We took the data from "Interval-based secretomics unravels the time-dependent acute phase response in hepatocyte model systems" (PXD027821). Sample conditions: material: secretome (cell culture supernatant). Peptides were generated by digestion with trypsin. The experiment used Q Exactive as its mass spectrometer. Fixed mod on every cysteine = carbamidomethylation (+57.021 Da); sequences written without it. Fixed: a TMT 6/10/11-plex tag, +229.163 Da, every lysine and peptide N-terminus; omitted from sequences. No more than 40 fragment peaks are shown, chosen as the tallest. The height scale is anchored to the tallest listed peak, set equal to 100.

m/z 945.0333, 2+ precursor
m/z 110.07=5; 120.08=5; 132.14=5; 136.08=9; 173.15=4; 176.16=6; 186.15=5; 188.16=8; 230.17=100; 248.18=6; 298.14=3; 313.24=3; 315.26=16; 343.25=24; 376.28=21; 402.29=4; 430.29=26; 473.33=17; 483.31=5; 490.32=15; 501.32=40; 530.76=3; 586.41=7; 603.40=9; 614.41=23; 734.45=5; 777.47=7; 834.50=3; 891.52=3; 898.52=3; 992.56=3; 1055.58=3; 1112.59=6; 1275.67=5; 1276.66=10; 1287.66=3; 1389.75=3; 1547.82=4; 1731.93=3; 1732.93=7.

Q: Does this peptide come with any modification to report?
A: No, there is none to report.

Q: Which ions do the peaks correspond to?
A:
Y immonium	136.08
tag ion	230.17
a1	315.26
b1	343.25
y1	376.28
a2	402.29
b2	430.29
a3	473.33
b3-H2O	483.31
y2	490.32
b3	501.32
a4	586.41
y3	603.40
b4	614.41
y4	734.45
b5	777.47
b6	834.50
b7	891.52
b8	992.56
y7	1055.58
y8	1112.59
y9	1275.67

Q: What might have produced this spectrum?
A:
- LSAIYGGTYMLNK	99%

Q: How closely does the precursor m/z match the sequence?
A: The expected m/z is 945.0340, making the error -0.7 ppm.